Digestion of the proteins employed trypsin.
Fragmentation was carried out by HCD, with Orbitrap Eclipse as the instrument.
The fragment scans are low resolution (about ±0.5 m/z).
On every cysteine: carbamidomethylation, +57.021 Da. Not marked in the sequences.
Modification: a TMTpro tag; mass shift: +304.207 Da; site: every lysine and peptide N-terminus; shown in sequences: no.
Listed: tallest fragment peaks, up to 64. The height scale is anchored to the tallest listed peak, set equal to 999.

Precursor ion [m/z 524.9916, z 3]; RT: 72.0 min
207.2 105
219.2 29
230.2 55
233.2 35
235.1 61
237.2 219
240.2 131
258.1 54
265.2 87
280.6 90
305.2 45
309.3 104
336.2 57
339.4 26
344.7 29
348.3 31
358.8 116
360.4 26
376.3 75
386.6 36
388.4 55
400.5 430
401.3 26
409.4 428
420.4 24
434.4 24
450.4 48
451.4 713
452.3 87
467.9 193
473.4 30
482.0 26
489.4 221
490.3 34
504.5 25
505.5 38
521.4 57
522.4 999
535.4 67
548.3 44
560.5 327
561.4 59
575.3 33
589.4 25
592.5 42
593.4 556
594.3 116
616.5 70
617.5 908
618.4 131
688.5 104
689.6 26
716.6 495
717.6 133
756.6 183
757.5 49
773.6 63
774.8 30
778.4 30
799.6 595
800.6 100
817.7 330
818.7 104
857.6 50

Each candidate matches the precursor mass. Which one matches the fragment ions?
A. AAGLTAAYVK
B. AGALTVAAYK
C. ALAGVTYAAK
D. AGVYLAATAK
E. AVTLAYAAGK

C, sequence ALAGVTYAAK.

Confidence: 99%
Fragment matches:
* 309.3 = b4²⁺
* 358.8 = b5²⁺
* 376.3 = b1
* 400.5 = b6-H2O²⁺
* 409.4 = b6²⁺
* 434.4 = y1-NH3
* 451.4 = y1
* 452.3 = y1 13C
* 489.4 = b2
* 490.3 = b2 13C
* 522.4 = y2
* 560.5 = b3
* 561.4 = b3 13C
* 593.4 = y3
* 594.3 = y3 13C
* 617.5 = b4
* 618.4 = b4 13C
* 716.6 = b5
* 717.6 = b5 13C
* 756.6 = y4
* 757.5 = y4 13C
* 817.7 = b6
* 818.7 = b6 13C
* 857.6 = y5